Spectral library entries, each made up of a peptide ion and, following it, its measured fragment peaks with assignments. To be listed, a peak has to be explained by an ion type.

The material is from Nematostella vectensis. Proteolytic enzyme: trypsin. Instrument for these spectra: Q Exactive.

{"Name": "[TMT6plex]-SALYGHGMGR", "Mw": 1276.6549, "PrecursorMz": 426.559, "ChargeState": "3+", "peak_list": [[110.071, 100, "imm H"], [112.087, 7, "imm R-NH3"], [136.075, 65, "imm Y"], [167.092, 10, "int GH-CO"], [175.118, 20, "y1"], [189.068, 2, "int GM"], [195.087, 13, "int GH"], [215.113, 10, "y2-NH3"], [230.169, 14, "whole tag"], [232.140, 4, "y2"], [252.108, 3, "int GHG"], [317.201, 10, "b1"], [360.243, 10, "a2"], [363.180, 7, "y3"], [370.227, 2, "b2-H2O"], [388.238, 47, "b2"], [403.175, 4, "y4-NH3"], [473.327, 12, "a3"], [501.322, 52, "b3"], [557.259, 35, "y5"], [614.281, 23, "y6"], [636.390, 5, "a4"], [664.385, 15, "b4"], [721.405, 22, "b5"], [777.343, 8, "y7"]]}
How sure: 0.99

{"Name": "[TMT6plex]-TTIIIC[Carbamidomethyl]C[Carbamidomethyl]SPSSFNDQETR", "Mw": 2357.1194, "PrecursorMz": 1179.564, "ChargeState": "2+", "peak_list": [[175.118, 36, "y1"], [230.169, 88, "whole tag"], [276.165, 47, "y2"], [303.222, 16, "a1"], [331.216, 41, "b1"], [404.270, 11, "a2"], [414.254, 15, "b2-H2O"], [432.264, 79, "b2"], [517.353, 33, "a3"], [527.338, 17, "b3-H2O"], [533.266, 72, "y4"], [545.347, 100, "b3"], [630.437, 11, "a4"], [658.431, 95, "b4"], [771.516, 44, "b5"], [931.547, 12, "b6"], [1267.555, 15, "y11"], [1427.581, 13, "y12"], [1587.613, 25, "y13"], [1700.689, 24, "y14"], [1813.778, 13, "y15"]]}
How sure: 0.99